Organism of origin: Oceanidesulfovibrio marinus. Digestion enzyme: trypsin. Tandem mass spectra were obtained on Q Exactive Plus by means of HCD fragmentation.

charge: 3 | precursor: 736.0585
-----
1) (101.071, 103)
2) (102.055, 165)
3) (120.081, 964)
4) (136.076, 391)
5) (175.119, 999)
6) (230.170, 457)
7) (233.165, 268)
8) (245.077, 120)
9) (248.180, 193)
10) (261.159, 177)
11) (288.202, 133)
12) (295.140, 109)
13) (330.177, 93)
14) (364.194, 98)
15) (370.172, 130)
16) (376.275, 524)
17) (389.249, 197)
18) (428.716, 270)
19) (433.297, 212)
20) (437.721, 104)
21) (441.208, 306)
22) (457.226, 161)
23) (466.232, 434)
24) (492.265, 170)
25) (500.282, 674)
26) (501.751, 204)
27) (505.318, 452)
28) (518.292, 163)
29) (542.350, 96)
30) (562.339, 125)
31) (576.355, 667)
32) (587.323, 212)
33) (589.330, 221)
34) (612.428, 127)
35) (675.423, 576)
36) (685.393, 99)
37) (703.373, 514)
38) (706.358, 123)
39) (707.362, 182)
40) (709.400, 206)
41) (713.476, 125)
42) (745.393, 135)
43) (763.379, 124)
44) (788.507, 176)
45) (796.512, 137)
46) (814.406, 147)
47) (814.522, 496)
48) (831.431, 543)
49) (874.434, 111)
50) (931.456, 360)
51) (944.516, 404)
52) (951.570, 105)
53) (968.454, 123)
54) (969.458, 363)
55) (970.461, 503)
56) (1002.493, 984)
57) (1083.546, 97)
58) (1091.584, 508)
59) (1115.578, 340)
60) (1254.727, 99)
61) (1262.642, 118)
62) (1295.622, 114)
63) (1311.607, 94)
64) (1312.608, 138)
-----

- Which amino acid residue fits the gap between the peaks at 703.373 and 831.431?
  That is a gap of 128.058, so it matches glutamine (Q) (residue mass 128.059).

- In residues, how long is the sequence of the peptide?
  It contains 18 residues.

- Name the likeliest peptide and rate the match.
  #1 (tmt)-LEDGTEGAIFLQNAETIR (confidence 0.99)

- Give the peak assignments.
  175.12: y1
288.20: y2
389.25: y3
518.29: y4
589.33: y5
703.37: y6
831.43: y7
944.52: y8
1091.58: y9
587.32: b3
745.39: b5
874.43: b6
931.46: b7
1002.49: b8
1115.58: b9
1262.64: b10
500.28: y4-H2O
814.41: y7-NH3
233.17: IF-CO internal
245.08: ED internal
261.16: IF internal
101.07: imm Q
102.06: imm E
120.08: imm F
230.17: cleaved tag
Likely also present: (tmt)-LGIVTTPGSAQYIVAEK(tmt) (3+), giving y1 376.28, y2 505.32, y3 576.36, b4 612.43, y4 675.42, b5 713.48, y5 788.51, b6 814.52, y6 951.57, b11 1254.73